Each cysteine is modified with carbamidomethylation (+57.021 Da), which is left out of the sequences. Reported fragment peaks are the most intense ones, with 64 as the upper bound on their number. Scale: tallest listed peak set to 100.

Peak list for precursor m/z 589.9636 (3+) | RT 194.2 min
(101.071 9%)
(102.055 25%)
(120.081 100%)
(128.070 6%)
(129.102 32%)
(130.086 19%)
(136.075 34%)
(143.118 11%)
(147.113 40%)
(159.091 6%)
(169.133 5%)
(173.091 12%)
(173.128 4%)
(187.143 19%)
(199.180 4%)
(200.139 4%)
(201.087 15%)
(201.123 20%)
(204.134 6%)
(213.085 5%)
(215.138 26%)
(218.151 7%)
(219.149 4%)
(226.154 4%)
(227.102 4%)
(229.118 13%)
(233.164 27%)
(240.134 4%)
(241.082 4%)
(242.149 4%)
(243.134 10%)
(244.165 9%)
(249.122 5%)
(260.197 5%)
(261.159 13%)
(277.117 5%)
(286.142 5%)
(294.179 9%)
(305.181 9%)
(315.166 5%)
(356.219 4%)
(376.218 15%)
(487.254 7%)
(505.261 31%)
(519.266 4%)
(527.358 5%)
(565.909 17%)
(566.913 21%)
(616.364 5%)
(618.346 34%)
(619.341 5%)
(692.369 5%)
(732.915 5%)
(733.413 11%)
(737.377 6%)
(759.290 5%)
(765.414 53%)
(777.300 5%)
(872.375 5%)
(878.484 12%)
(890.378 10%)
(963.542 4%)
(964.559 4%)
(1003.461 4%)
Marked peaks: {"147.113": "y1 +K", "218.151": "y2 +A", "305.181": "y3 +S", "376.218": "y4 +A", "505.261": "y5 +E", "618.346": "y6 +L", "765.414": "y7 +F", "878.484": "y8 +L", "277.117": "b2 +Q[Deamidated]F", "777.300": "b7", "890.378": "b8 +L", "1003.461": "b9 +L", "129.102": "y1-H2O", "130.086": "y1-NH3", "200.139": "y2-H2O", "201.123": "y2-NH3", "487.254": "y5-H2O", "737.377": "y14-H2O(2+)", "759.290": "b7-H2O", "872.375": "b8-H2O", "102.055": "a1", "249.122": "a2", "173.091": "internal AE-CO", "201.087": "internal AE", "215.138": "internal LE-CO", "233.164": "internal LF-CO", "243.134": "internal LE", "261.159": "internal LF", "120.081": "immonium F"}
Candidate: Q[Deamidated]FAEENGLLFLEASAK, 0.75 / QFAEEN[Deamidated]GLLFLEASAK, 0.25
Protein match: Ras-related protein Rab-14 (RAB14, P61106)
Residues: 141-156
Taxon: Homo sapiens
Precursor neutral mass: 1766.869 Da

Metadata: Derived from Homo sapiens. Experimental condition: material: colorectal tissue, microdissected cells (FFPE); clinical group: normal mucosa. Digestion of the proteins employed trypsin. Dissociation method: HCD.